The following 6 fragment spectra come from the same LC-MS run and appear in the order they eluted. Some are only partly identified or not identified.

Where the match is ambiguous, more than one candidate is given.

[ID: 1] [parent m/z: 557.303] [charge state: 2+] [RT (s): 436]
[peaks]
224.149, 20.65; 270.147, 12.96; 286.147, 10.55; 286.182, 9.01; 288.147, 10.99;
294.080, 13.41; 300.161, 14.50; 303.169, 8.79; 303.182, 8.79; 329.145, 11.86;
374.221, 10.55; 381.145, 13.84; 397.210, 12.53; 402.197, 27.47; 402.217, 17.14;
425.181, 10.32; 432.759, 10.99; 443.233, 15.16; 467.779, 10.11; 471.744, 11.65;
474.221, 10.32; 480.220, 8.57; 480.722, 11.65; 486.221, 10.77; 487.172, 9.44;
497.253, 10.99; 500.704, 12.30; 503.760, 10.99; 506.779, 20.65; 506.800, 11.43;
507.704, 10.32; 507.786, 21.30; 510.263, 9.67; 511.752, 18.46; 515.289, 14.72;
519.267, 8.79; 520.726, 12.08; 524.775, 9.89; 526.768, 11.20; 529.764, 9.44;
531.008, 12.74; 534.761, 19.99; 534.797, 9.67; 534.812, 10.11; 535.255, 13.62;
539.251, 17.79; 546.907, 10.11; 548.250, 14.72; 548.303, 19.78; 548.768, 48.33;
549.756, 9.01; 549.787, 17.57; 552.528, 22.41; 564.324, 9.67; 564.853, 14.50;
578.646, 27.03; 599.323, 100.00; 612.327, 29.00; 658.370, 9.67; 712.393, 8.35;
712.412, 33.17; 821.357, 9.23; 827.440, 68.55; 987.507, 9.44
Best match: TK[+57.0215]DLPQAQR [0.40] / [+57.0215]-TKDLPQAQR [0.30]
Explained peaks (best match): 270.15 = b2-NH3+; 286.15 = y2-NH3+; 300.16 = y5++; 303.18 = y2+; 374.22 = y3+; 397.21 = b7-H2O++; 402.20 = b3+; 506.78 = y8++; 515.29 = b4+; 548.30 = parent-H2O++; 599.32 = y5+; 612.33 = b5+; 712.41 = y6+; 827.44 = y7+

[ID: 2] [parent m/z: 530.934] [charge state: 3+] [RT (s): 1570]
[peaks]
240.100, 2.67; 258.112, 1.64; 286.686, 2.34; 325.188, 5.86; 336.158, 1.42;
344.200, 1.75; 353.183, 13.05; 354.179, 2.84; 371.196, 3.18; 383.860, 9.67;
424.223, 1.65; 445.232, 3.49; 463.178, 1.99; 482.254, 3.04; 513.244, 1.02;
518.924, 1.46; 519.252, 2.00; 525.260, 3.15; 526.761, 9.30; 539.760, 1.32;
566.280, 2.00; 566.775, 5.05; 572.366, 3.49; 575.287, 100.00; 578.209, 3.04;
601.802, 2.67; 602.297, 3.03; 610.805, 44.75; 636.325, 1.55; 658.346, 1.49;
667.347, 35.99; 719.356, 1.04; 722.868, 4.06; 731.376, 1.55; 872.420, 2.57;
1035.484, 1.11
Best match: Q[+0.9840]QLAPYSDDLRQR [0.95]
Explained peaks: 240.10 = b2-H2O+; 258.11 = b2+; 286.69 = y4++; 344.20 = y5++; 353.18 = b3-H2O+; 371.20 = b3+; 424.22 = b4-H2O+; 445.23 = y7++; 525.26 = parent-NH3+++; 526.76 = y8++; 566.28 = y9-H2O++; 566.78 = y9-NH3++; 572.37 = y4+; 575.29 = y9++; 578.21 = internal PYSDD; 601.80 = y10-H2O++; 602.30 = y10-NH3++; 610.81 = y10++; 658.35 = y11-H2O++; 667.35 = y11++; 722.87 = y12-NH3++; 731.38 = y12++; 872.42 = y7-NH3+; 1035.48 = y8-NH3+

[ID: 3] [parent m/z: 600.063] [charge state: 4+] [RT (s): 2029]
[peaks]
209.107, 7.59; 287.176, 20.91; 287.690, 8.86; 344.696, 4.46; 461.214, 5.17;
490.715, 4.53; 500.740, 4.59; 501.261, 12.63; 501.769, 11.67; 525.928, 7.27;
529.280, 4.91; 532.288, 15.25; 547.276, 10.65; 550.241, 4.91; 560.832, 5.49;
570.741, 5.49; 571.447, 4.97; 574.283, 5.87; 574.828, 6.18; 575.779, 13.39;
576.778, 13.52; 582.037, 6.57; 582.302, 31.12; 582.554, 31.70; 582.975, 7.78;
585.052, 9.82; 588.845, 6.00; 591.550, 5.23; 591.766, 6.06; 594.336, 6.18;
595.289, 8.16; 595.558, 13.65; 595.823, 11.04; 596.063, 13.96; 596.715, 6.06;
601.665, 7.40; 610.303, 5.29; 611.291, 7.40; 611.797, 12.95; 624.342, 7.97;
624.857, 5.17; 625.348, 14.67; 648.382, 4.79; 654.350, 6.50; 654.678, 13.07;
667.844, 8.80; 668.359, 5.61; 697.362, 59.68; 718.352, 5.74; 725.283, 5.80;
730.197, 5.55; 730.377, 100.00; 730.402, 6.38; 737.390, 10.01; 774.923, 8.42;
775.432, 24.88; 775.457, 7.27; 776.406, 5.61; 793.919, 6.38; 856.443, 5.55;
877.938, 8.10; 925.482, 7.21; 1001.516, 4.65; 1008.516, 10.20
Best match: AHVETLRQQLAPYSDDLRQ[+0.9840]R [0.85]
Explained peaks: 209.11 = b2+; 287.18 = y4++; 344.70 = y5++; 532.29 = b9++; 575.78 = y9++; 582.30 = y19++++; 582.55 = y19++++ isotope; 582.98 = y14+++; 595.56 = parent-H2O++++; 611.29 = y10++; 624.34 = b11++; 654.35 = y16+++; 667.84 = y11++; 697.36 = y17+++; 730.38 = y18+++

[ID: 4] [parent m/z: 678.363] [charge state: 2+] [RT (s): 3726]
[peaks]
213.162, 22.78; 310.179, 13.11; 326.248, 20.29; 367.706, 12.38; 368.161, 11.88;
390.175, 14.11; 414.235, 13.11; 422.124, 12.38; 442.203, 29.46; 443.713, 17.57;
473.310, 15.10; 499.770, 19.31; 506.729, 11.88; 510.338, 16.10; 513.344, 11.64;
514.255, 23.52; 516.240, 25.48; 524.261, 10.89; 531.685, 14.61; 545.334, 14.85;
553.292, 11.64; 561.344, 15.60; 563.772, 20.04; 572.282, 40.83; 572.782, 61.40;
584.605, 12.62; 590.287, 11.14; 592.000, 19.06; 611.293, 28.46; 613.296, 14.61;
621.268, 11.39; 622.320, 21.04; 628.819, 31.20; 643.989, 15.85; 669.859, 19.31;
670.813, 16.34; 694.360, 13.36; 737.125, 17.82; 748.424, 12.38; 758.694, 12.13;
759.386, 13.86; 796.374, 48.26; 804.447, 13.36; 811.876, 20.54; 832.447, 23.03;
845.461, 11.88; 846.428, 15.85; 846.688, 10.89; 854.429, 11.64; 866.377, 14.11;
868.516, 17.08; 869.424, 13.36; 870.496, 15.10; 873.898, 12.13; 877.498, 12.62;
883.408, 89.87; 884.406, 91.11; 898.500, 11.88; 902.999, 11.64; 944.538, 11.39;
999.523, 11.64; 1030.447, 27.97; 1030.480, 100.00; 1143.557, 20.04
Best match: VLLFSGQSFW[+15.9949]R [0.70]
Explained peaks: 213.16 = b2+; 326.25 = b3+; 390.18 = y6-NH3++; 442.20 = y7++; 473.31 = b4+; 506.73 = y8-H2O++; 524.26 = y3+; 563.77 = y9-NH3++; 572.28 = y9++; 611.29 = y4+; 628.82 = y10++; 796.37 = y6+; 832.45 = b8+; 866.38 = y7-NH3+; 883.41 = y7+; 884.41 = y7+ isotope; 1030.48 = y8+; 1143.56 = y9+

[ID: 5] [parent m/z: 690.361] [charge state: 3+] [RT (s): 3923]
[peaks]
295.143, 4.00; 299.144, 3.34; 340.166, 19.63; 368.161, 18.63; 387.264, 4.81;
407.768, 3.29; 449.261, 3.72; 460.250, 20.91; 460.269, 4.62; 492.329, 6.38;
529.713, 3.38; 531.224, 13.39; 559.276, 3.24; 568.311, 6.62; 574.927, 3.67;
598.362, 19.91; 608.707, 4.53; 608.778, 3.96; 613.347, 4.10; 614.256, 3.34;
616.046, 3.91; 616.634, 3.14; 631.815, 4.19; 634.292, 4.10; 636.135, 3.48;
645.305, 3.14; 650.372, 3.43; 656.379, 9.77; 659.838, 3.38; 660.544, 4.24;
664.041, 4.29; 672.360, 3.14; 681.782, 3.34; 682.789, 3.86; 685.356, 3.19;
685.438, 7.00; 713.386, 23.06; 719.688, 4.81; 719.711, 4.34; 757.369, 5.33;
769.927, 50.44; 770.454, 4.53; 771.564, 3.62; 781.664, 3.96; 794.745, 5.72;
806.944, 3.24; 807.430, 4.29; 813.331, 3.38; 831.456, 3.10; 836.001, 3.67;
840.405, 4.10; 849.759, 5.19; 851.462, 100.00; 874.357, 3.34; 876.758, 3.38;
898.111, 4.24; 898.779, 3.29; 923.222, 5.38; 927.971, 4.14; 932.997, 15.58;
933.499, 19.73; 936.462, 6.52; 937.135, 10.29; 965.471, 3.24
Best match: [+57.0215]-FYYIDDPDGLKVNIIAR [0.40]
Explained peaks: 340.17 = a2+; 368.16 = b2+; 492.33 = y9++; 531.22 = b3+; 598.36 = y11++; 685.44 = y6+; 713.39 = y13++; 769.93 = y14++; 851.46 = y15++; 874.36 = b6+; 933.00 = y16++; 933.50 = y16++ isotope

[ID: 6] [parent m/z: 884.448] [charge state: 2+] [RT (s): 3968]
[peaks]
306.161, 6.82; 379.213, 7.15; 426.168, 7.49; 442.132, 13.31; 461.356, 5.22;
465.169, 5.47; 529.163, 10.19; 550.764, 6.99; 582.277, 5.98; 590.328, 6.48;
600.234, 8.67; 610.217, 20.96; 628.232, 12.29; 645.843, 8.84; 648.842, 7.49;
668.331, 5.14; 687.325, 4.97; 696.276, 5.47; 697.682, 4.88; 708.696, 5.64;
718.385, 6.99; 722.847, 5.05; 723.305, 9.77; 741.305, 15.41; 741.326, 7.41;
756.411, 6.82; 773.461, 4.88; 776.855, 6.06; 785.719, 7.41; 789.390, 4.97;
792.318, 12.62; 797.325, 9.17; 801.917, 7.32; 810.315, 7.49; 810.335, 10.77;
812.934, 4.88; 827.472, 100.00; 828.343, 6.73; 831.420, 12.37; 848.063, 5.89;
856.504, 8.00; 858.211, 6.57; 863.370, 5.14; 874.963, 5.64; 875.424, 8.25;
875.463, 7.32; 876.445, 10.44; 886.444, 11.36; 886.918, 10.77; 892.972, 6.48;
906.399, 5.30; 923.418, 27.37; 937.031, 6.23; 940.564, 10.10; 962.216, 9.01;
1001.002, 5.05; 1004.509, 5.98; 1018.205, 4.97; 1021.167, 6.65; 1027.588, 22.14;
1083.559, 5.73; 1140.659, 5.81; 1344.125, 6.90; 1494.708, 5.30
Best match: M[+31.9898]YDSVLSLPAALQATR [0.40]
Explained peaks: 442.13 = b3+; 529.16 = b4+; 600.23 = a5+; 610.22 = b5-H2O+; 628.23 = b5+; 723.31 = b6-H2O+; 741.31 = b6+; 810.34 = b7-H2O+; 827.47 = y8+; 828.34 = b7+; 875.46 = parent-H2O++; 923.42 = b8-H2O+; 940.56 = y9+; 1027.59 = y10+; 1140.66 = y11+

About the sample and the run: Origin (species): Bos taurus. Conditions of this sample: material: feces; setting: rewilded free-ranging herd, forest and coastal foraging; extract: microbial cell protein, in-gel tryptic digest. For digestion, trypsin was used. Instrument = timsTOF Pro.